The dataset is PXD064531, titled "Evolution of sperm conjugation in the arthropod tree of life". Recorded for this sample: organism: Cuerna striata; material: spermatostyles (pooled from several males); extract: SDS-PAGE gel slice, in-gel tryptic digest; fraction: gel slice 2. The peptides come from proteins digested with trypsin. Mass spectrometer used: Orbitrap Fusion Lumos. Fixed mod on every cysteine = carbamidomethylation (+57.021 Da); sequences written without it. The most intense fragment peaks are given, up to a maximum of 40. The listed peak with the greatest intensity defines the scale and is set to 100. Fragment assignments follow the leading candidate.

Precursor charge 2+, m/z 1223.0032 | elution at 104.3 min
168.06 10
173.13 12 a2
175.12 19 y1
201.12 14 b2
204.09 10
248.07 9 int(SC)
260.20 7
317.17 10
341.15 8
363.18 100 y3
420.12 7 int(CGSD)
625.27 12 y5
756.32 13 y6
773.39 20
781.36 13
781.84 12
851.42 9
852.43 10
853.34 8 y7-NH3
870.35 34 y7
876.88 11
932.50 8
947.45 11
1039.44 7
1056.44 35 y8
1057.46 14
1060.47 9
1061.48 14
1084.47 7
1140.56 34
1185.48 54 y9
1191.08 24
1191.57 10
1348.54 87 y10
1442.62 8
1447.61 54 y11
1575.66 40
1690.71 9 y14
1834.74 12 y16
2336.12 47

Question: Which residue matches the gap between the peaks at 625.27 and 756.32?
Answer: The two peaks differ by 131.05; this matches methionine (M), residue mass 131.04.

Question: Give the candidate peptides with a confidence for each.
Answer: SLYSCGSDGAVYEWNMFDGMR (0.99)

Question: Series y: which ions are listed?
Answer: y1, y3, y5, y6, y7, y8, y9, y10, y11, y14 and y16.

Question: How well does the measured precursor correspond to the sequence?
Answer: Calculation gives m/z 1223.0009, hence an error of +1.9 ppm.

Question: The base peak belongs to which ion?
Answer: The signal at m/z 363.18 is annotated y3: the last 3 residues (GMR), charge 1+.

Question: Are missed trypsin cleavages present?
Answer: There are none.